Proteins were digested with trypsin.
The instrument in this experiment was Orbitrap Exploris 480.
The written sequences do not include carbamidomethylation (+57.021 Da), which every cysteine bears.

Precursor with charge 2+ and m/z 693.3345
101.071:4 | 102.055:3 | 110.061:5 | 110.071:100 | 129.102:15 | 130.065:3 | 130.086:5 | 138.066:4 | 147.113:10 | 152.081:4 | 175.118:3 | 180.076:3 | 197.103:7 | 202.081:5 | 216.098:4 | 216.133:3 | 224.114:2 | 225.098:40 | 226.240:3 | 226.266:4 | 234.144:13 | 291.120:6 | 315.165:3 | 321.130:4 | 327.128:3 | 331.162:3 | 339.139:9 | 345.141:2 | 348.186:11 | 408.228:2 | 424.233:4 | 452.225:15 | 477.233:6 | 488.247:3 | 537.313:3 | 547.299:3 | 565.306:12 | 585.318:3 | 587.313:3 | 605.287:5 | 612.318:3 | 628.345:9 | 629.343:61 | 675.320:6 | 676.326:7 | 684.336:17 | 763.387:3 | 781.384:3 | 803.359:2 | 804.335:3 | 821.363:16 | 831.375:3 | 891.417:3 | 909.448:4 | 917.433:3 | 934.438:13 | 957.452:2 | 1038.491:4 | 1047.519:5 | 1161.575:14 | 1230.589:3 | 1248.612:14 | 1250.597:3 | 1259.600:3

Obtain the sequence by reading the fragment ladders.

The precursor at m/z 693.3345 with charge 2+ has a neutral mass of 1384.654 Da.

y ions in order from the C-terminus, measured from water plus a proton (19.018):
y1 147.113: +128.095 = K
y2 234.144: +87.031 = S
y3 348.186: +114.042 = N
y4 477.233: +129.047 = E
y5 605.287: +128.054 = Q
y7 821.363: +216.076 = tentatively D + T, or E + S, order unknown
y8 934.438: +113.075 = L/I
y9 1047.519: +113.081 = L/I
y10 1161.575: +114.056 = N
y11 1248.612: +87.037 = S
Last y ion to whole peptide (MH+): 137.05 = H

b ions read from the N-terminal end; the starting point is a proton (1.007):
b2 225.098: +224.091 = tentatively H + S, order unknown
b3 339.139: +114.041 = N
b4 452.225: +113.086 = L/I
b5 565.306: +113.081 = L/I
b7 781.384: +216.078 = tentatively D + T, or E + S, order unknown
b8 909.448: +128.064 = Q
b9 1038.491: +129.043 = E
From: last b ion; to: whole peptide (MH+ - H2O); difference: 329.16 = unidentified residues

Together the steps give HSNLL[216.078 Da]QENSK, with each open stretch written as its mass. Each L may be isoleucine.

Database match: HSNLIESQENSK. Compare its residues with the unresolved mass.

216.078 = ES (calculated 216.075)
Peptide mass: 1384.658 Da (calculated).

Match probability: 0.99
Peak identities:
ion	m/z
immonium Q	101.07
immonium E	102.06
immonium H	110.07
y1-H2O+	129.10
y1-NH3+	130.09
y1+	147.11
a2+	197.10
int(SN)	202.08
int(SQ)	216.10
y2-H2O+	216.13
b2+	225.10
y2+	234.14
int(SNL)	315.17
b3-H2O+	321.13
int(ESQ-H2O)	327.13
y3-NH3+	331.16
b3+	339.14
int(ESQ)	345.14
y3+	348.19
a4+	424.23
b4+	452.23
y4+	477.23
a5+	537.31
b5-H2O+	547.30
b5+	565.31
y5+	605.29
p-H2O++	684.34
b7-H2O+	763.39
b7+	781.38
y7-H2O+	803.36
y7-NH3+	804.34
y7+	821.36
b8-H2O+	891.42
b8+	909.45
y8-NH3+	917.43
y8+	934.44
b9+	1038.49
y9+	1047.52
y10+	1161.58
y11-H2O+	1230.59
y11+	1248.61